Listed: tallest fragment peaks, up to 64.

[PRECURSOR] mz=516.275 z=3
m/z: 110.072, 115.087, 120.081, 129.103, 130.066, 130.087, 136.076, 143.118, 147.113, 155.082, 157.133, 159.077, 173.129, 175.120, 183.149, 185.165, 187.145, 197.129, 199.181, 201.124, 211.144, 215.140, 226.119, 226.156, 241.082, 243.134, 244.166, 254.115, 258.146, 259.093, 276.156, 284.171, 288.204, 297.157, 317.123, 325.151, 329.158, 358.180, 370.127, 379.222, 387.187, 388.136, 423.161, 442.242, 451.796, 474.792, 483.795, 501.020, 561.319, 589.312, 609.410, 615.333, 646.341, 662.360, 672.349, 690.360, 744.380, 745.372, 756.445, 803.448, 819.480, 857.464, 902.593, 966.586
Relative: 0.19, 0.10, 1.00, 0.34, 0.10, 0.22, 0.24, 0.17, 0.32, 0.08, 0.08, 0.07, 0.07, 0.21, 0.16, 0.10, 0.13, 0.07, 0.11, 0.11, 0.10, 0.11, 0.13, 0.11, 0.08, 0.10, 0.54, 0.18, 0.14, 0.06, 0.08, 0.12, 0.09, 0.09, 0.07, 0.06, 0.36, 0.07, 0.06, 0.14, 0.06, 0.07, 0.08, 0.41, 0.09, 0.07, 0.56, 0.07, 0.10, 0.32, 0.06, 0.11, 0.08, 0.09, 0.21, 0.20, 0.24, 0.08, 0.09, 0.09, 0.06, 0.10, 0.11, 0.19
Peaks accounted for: 147.113 y1; 244.166 y2; 615.333 y5; 744.380 y6; 857.464 y7; 329.158 b3; 442.242 b4; 589.312 b5; 690.360 b6; 803.448 b7; 129.103 y1-H2O; 130.087 y1-NH3; 226.156 y2-H2O; 672.349 b6-H2O; 561.319 a5; 662.360 a6; 183.149 internal LP-CO; 187.145 internal TL-CO; 197.129 internal TL-H2O; 211.144 internal LP; 215.140 internal TL; 241.082 internal EE-H2O; 243.134 internal LE; 259.093 internal EE; 370.127 internal EEE-H2O; 388.136 internal EEE; 120.081 imm(F)
Proposed peptides:
* RGDIFTLEEELPK - 0.99
Modifications: none | Elemental formula: C69H111N17O23 | Monoisotopic mass: 1545.8039 Da | Matched intensity: 56% | Backbone bonds with an ion: 8 of 12 | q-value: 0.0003 | Protein: Lysine-specific demethylase 4B (KDM4B, O94953) | Residues: 1020-1032 | Organism: Homo sapiens

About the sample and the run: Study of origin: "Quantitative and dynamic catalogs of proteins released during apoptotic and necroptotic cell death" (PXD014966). In terms of species, the sample is from Homo sapiens. Sample details: time: 3 h; method: label-free. Enzyme: trypsin. Precursor fragmentation: HCD.